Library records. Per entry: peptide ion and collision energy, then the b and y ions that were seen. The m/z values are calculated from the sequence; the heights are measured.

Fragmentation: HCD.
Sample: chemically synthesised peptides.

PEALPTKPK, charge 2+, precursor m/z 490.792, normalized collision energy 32
147.113	7	y1
227.103	64	b2
244.166	41	y2
285.684	3	y5²⁺
298.140	81	b3
372.261	7	y3
411.224	21	b4
417.740	2	b8²⁺
442.266	4	y8²⁺
473.308	4	y4
508.277	2	b5
570.361	100	y5
609.324	2	b6
683.445	19	y6
737.419	4	b7
754.482	61	y7
883.525	35	y8

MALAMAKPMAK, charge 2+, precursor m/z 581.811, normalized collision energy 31
147.113	15	y1
203.085	91	b2
218.150	12	y2
316.169	61	b3
349.190	2	y3
387.206	25	b4
388.712	21	y7²⁺
424.230	32	y8²⁺
446.243	77	y4
480.772	55	y9²⁺
516.291	30	y10²⁺
518.247	5	b5
574.338	22	y5
589.284	4	b6
645.375	51	y6
717.379	1	b7
776.416	82	y7
814.431	7	b8
847.453	100	y8
960.537	34	y9
1016.509	2	b10
1031.574	13	y10

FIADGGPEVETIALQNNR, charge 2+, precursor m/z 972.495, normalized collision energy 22
261.160	12	b2
403.205	25	y3
447.224	12	b4
531.263	50	y4
561.267	25	b6
644.347	38	y5
692.365	12	y12²⁺
715.385	100	y6
749.386	12	y14²⁺
806.900	38	y15²⁺
828.469	12	y7
842.418	75	y16²⁺
886.430	38	b9
929.516	38	y8
1015.473	25	b10
1058.559	75	y9
1157.627	12	y10
1229.605	38	b12
1300.642	12	b13
1383.723	38	y12
1413.726	12	b14
1440.744	12	y13
1497.766	12	y14

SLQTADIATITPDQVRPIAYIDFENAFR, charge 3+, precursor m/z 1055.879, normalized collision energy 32
175.119	8	y1
201.123	15	b2
329.182	13	b3
430.230	9	b4
501.267	5	b5
507.267	6	y4
616.294	11	b6
729.378	8	b7
783.378	27	y6
800.415	4	b8
806.418	5	y13²⁺
855.952	3	y14²⁺
898.405	3	y7
901.463	3	b9
919.981	29	y15²⁺
977.495	6	y16²⁺
996.542	3	b19²⁺
1026.021	39	y17²⁺
1076.545	58	y18²⁺
1133.087	33	y19²⁺
1183.611	61	y20²⁺
1219.129	100	y21²⁺
1245.590	3	y10
1275.671	34	y22²⁺
1333.185	38	y23²⁺
1368.703	22	y24²⁺
1419.227	24	y25²⁺
1455.727	6	y12
1483.256	3	y26²⁺

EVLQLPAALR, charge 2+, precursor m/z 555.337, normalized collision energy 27
175.119	2	y1
229.118	23	b2
264.169	3	y5²⁺
288.203	2	y2
320.711	1	y6²⁺
342.202	7	b3
359.240	3	y3
384.740	2	y7²⁺
430.277	2	y4
441.282	9	y8²⁺
470.261	10	b4
527.330	100	y5
583.345	5	b5
640.414	38	y6
751.435	3	b7
768.473	24	y7
881.557	16	y8

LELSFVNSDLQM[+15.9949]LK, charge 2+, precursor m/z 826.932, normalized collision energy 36
147.113	5	y1
243.134	100	b2
260.197	4	y2
356.218	9	b3
407.232	21	y3
443.250	5	b4
535.291	8	y4
648.375	12	y5
763.402	9	y6
850.434	13	y7
964.477	25	y8
1063.545	14	y9
1210.614	6	y10
1297.646	5	y11
1410.730	2	y12

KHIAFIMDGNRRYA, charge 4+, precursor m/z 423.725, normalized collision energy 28
225.645	3	b4²⁺
266.161	5	b2
299.179	4	b5²⁺
328.156	2	y8³⁺
355.721	2	b6²⁺
365.850	2	y9³⁺
368.696	24	y6²⁺
379.245	6	b3
426.210	21	y7²⁺
450.282	6	b4
491.730	100	y8²⁺
548.272	41	y9²⁺
597.351	15	b5
621.806	26	y10²⁺
657.325	6	y11²⁺
710.435	2	b6

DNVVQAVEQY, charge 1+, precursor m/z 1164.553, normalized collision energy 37
182.081	3	y1
230.077	100	b2
310.140	2	y2
329.146	69	b3
428.214	17	b4
538.251	2	y4
556.273	4	b5
609.288	2	y5
627.310	10	b6

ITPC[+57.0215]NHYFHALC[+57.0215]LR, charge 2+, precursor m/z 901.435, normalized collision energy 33
175.119	13	y1
215.139	5	b2
288.203	5	y2
448.234	6	y3
561.318	8	y4
608.806	6	y9²⁺
632.355	16	y5
665.827	6	y10²⁺
723.324	3	b6
745.843	8	y11²⁺
769.414	24	y6
794.369	100	y12²⁺
814.379	1	b13²⁺
844.893	9	y13²⁺
886.388	2	b7
916.482	30	y7
1079.546	26	y8
1216.604	14	y9
1330.647	7	y10
1490.678	3	y11
1587.731	6	y12

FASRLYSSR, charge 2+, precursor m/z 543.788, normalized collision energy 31
175.119	100	y1
219.113	58	b2
262.151	10	y2
306.145	8	b3
349.183	25	y3
391.219	5	y6²⁺
413.216	3	b7²⁺
434.735	15	y7²⁺
462.246	38	b4
470.254	13	y8²⁺
512.246	72	y4
575.330	17	b5
625.330	88	y5
738.393	32	b6
825.425	37	b7
868.464	3	y7
912.457	58	b8

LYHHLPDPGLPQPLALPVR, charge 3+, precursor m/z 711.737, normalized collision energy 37
175.119	15	y1
371.240	9	y3
414.214	13	b3
438.722	8	b7²⁺
484.324	7	y4
515.759	5	b9²⁺
551.273	18	b4
555.361	16	y5
664.357	22	b5
668.445	7	y6
765.498	100	y7
876.436	8	b7
893.557	3	y8
990.609	28	y9
1030.510	10	b9
1143.595	3	b10